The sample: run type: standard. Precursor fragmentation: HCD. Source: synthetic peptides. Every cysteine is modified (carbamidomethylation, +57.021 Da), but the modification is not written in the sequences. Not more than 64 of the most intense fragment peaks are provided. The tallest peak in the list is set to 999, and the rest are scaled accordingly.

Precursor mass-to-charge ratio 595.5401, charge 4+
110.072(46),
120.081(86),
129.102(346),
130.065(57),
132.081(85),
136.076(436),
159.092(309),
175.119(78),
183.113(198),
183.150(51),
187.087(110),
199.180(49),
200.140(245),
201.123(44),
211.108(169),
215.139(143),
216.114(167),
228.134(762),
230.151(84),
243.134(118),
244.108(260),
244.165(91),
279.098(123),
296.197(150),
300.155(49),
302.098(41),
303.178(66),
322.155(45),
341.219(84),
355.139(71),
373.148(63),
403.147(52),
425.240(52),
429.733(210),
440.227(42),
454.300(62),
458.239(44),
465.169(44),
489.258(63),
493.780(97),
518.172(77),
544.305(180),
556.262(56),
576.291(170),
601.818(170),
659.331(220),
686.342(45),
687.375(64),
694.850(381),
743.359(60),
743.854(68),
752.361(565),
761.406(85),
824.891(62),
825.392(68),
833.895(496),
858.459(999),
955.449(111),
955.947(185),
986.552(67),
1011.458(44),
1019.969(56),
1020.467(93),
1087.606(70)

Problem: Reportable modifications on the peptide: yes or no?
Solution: No, nothing to report.

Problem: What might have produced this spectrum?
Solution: LNIEGWYDADDTKPGKSWAGR, 0.99

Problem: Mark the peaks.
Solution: {"136.08": "Imm-Y", "159.09": "Imm-W", "175.12": "y1", "200.14": "a2", "211.11": "b2-NH3", "215.14": "int IE-CO", "216.11": "int GW-CO", "228.13": "b2", "230.15": "int TK", "243.13": "int IE", "244.11": "int GW", "279.10": "int YD", "300.16": "int IEG", "302.10": "int DAD", "303.18": "y3", "341.22": "b3", "403.15": "int ADDT", "429.73": "y8 2+", "489.26": "y4", "493.78": "y9 2+", "544.31": "y10 2+", "556.26": "y15 3+", "576.29": "y5", "601.82": "y11 2+", "659.33": "y12 2+", "686.34": "y13-NH3 2+", "694.85": "y13 2+", "743.36": "y14-H2O 2+", "743.85": "y14-NH3 2+", "752.36": "y14 2+", "761.41": "y7", "824.89": "y15-H2O 2+", "825.39": "y15-H2O 2+ isotope", "833.90": "y15 2+", "858.46": "y8", "955.45": "y17 2+", "955.95": "y17 2+ isotope", "986.55": "y9", "1011.46": "y18-NH3 2+", "1019.97": "y18 2+", "1020.47": "y18 2+ isotope", "1087.61": "y10"}

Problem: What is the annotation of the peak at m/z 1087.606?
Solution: The ion at m/z 1087.606 is y10, corresponding to the last 10 residues (TKPGKSWAGR), charge 1+.

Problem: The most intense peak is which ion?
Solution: The ion y8 accounts for m/z 858.459: the last 8 residues (PGKSWAGR), charge 1+.

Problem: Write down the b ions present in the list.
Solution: b2 and b3.

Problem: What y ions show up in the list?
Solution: y1, y3, y4, y5, y7, y8, y9, y10, y11, y12, y13, y14, y15, y17 and y18.